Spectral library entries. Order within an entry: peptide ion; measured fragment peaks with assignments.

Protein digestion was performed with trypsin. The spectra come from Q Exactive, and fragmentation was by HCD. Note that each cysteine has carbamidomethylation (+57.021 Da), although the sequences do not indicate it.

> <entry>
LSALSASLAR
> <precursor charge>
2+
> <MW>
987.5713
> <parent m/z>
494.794
#m/z (Th), Relative, label
101.07, 0.13, 
104.05, 0.04, 
110.07, 0.18, 
120.08, 0.23, 
125.11, 0.03, 
127.09, 0.05, 
129.10, 0.16, 
130.09, 0.09, 
131.08, 0.04, internal SA-CO
133.04, 0.03, 
136.08, 0.16, 
138.06, 0.04, 
141.10, 0.04, 
143.12, 0.04, 
147.11, 0.13, 
155.12, 0.04, 
156.08, 0.04, 
157.13, 0.16, internal AL-CO
158.09, 0.04, y1-NH3
159.08, 0.06, internal SA
159.09, 0.05, 
171.15, 0.26, 
173.13, 0.26, a2
175.12, 0.19, y1
183.11, 0.33, b2-H2O
185.13, 0.06, internal AL
185.17, 0.03, 
187.11, 0.03, 
197.13, 0.05, 
199.14, 0.09, 
201.12, 0.23, b2
209.13, 0.04, 
228.13, 0.05, 
244.17, 0.06, a3
246.16, 0.04, y2
249.10, 0.05, 
254.15, 0.50, b3-H2O
272.16, 0.21, b3
341.18, 0.05, 
357.25, 0.07, 
365.19, 0.03, 
366.72, 0.04, 
387.19, 0.03, 
387.71, 0.08, 
389.22, 0.04, 
404.22, 0.04, 
415.24, 0.11, 
446.27, 0.14, y4
517.31, 0.28, y5
551.29, 0.12, 
586.33, 0.04, y6-H2O
604.34, 1.00, y6
664.37, 0.13, 
717.43, 0.41, y7
732.43, 0.04, 
770.42, 0.04, 
774.42, 0.05, 
775.40, 0.14, 
788.46, 0.57, y8
792.43, 0.15, 
857.48, 0.06, y9-H2O
875.50, 0.44, y9
885.47, 0.04, 
891.50, 0.06, 
$$$$
Assignment confidence: confident, 99%

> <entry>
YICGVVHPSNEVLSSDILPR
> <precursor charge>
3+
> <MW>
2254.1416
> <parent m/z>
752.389
#m/z (Th), Relative, label
110.07, 0.13, H immonium
120.08, 0.12, 
131.12, 0.04, 
133.04, 0.14, C(cam) immonium
136.08, 0.74, Y immonium
175.12, 0.04, y1
177.10, 0.04, 
179.05, 0.04, 
201.12, 0.16, internal LS
205.10, 0.04, 
229.12, 0.10, internal EV
235.12, 0.04, internal HP
242.15, 0.10, 
249.16, 1.00, a2
255.15, 0.04, y2-NH3
272.17, 0.10, y2
277.15, 0.21, b2
317.13, 0.11, internal CGV
385.26, 0.06, y3
393.22, 0.08, 
416.20, 0.04, internal CGVV
437.19, 0.06, b3
490.72, 0.11, 
498.34, 0.20, y4
522.32, 0.04, 
525.26, 0.09, 
540.25, 0.04, 
553.26, 0.22, 
593.36, 0.04, 
613.37, 0.09, y5
628.79, 0.05, b11 2+
660.35, 0.13, 
694.40, 0.06, 
700.40, 0.16, y6
714.38, 0.04, 
765.38, 0.11, 
773.41, 0.08, y14-H2O 2+
782.41, 0.08, y14 2+
782.91, 0.09, y14 2+ isotope
787.43, 0.40, y7
791.39, 0.04, 
795.45, 0.12, 
892.44, 0.05, 
900.52, 0.32, y8
909.99, 0.15, y17 2+
942.52, 0.10, 
980.43, 0.10, 
980.99, 0.05, y18-H2O 2+
981.49, 0.13, y18-NH3 2+
990.01, 0.60, y18 2+
996.43, 0.04, 
999.60, 0.07, 
1021.47, 0.05, 
1047.05, 0.05, 
1079.49, 0.08, 
1089.58, 0.04, 
1150.52, 0.04, 
1192.57, 0.04, 
1256.57, 0.08, b11
1263.60, 0.10, 
1329.69, 0.05, y12
1355.64, 0.05, b12
1426.75, 0.42, y13
1563.81, 0.04, y14
$$$$
Assignment confidence: confident, 99%

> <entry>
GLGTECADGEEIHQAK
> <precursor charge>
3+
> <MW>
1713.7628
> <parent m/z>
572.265
#m/z (Th), Relative, label
102.06, 0.26, E immonium
110.07, 0.09, H immonium
113.07, 0.07, 
120.08, 0.06, 
129.07, 0.10, 
129.10, 0.24, y1-H2O
130.09, 0.09, y1-NH3
131.08, 0.09, internal GT-CO
133.04, 0.07, C(cam) immonium
136.08, 0.06, 
141.07, 0.10, internal GT-H2O
143.12, 1.00, a2
147.11, 0.23, y1
159.08, 0.11, internal GT
171.11, 0.29, b2
183.11, 0.06, 
187.07, 0.07, internal AD
189.09, 0.15, 
201.09, 0.08, 
201.12, 0.11, y2-NH3
204.14, 0.10, 
213.09, 0.09, 
217.08, 0.22, 
217.12, 0.15, 
218.15, 0.09, y2
227.18, 0.07, 
228.14, 0.09, b3
240.10, 0.08, 
243.14, 0.07, internal EI
270.11, 0.08, 
290.08, 0.06, internal EC
300.16, 0.07, 
306.65, 0.08, 
311.18, 0.06, 
329.18, 0.07, b4
346.12, 0.30, 
346.21, 0.10, y3
354.13, 0.10, 
371.19, 0.16, 
372.14, 0.07, 
419.68, 0.07, 
456.23, 0.06, y8 2+
483.27, 0.25, y4
491.19, 0.09, 
492.29, 0.08, 
513.75, 0.07, y9 2+
540.59, 0.25, 
596.35, 0.10, y5
608.77, 0.06, 
629.28, 0.15, y11 2+
657.76, 0.09, 
684.80, 0.08, y12-H2O 2+
685.30, 0.08, b13 2+
693.32, 0.11, 
693.81, 0.14, y12 2+
708.81, 0.07, 
725.40, 0.10, y6
737.33, 0.07, 
763.83, 0.07, y14-H2O 2+
772.83, 0.10, y14 2+
911.46, 0.14, y8
1026.49, 0.24, y9
1097.53, 0.16, y10
1257.55, 0.06, y11
$$$$
Assignment confidence: fairly confident, 90%

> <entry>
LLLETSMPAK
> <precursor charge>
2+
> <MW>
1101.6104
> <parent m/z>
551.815
#m/z (Th), Relative, label
101.07, 0.12, 
102.06, 0.06, E immonium
104.05, 0.06, M immonium
110.07, 0.45, 
120.08, 0.75, 
129.10, 0.37, y1-H2O
130.09, 0.15, y1-NH3
133.06, 0.05, 
136.08, 1.00, 
141.10, 0.05, 
143.12, 0.05, 
147.11, 0.24, y1
157.13, 0.06, 
159.08, 0.05, 
159.09, 0.08, 
169.10, 0.05, 
169.13, 0.05, 
171.11, 0.05, 
173.13, 0.16, 
175.12, 0.26, 
183.11, 0.07, 
183.15, 0.08, 
185.16, 0.09, 
187.07, 0.06, 
187.14, 0.11, 
197.13, 0.07, 
199.18, 0.37, a2
200.14, 0.06, y2-H2O
201.12, 0.10, y2-NH3
215.14, 0.09, 
216.10, 0.07, 
217.14, 0.06, 
227.18, 0.22, b2
228.14, 0.06, 
233.17, 0.13, 
243.13, 0.05, 
249.16, 0.13, 
251.10, 0.05, 
251.15, 0.05, 
261.16, 0.05, 
277.16, 0.06, 
283.14, 0.65, 
303.18, 0.33, 
311.14, 0.45, 
315.20, 0.17, y3
418.21, 0.05, 
424.22, 0.07, 
498.23, 0.06, 
515.26, 0.58, 
533.28, 0.07, y5
534.27, 0.07, 
575.28, 0.08, 
584.35, 0.15, 
631.36, 0.08, 
634.32, 0.09, y6
678.32, 0.38, 
712.34, 0.06, 
763.36, 0.14, y7
764.39, 0.05, 
769.42, 0.05, 
791.40, 0.54, 
876.45, 0.23, y8
922.48, 0.15, 
954.49, 0.05, 
$$$$
Assignment confidence: confident, 99%